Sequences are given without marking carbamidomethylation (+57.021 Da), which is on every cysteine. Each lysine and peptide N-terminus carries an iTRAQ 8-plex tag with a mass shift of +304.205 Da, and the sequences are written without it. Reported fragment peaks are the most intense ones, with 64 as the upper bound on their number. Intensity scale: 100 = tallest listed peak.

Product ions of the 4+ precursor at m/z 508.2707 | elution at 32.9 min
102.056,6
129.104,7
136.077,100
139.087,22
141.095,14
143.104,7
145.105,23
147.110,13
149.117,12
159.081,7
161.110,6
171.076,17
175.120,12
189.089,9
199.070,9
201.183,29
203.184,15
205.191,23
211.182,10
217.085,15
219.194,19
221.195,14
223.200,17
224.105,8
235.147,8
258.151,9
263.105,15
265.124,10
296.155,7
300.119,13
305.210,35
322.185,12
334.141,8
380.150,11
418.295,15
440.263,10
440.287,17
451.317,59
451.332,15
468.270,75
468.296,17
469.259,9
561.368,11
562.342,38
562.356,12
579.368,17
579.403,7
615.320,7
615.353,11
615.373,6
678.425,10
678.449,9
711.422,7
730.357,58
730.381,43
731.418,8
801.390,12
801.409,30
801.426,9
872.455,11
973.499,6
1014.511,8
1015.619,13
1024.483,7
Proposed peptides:
- YFDAATSEYVQK [high]
Precursor error: -4.0 ppm
Bond coverage: 9 of 11
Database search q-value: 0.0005
Protein: Fructose-1,6-bisphosphatase isozyme 2 (FBP2, A0ABI7WG32)
Protein positions: 219-230
Measured neutral mass: 2029.054 Da
Residues the ladder does not order: S7-Y9
Peak assignments: y1 = 451.32, y2 = 579.37, y3 = 678.45, b1 = 468.27, b2 = 615.35, b3 = 730.38, b4 = 801.41, b5 = 872.46, b6 = 973.50, y2-H2O = 561.37, y2-NH3 = 562.36, a1 = 440.29, int(FDA) = 334.14, int(SEY) = 380.15, imm E = 102.06, imm Y = 136.08

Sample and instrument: Sample organism: Felis catus. Recorded for this sample: time: 7 days post-infection. The protein sample was treated with trypsin for digestion. Data acquired on TripleTOF 5600.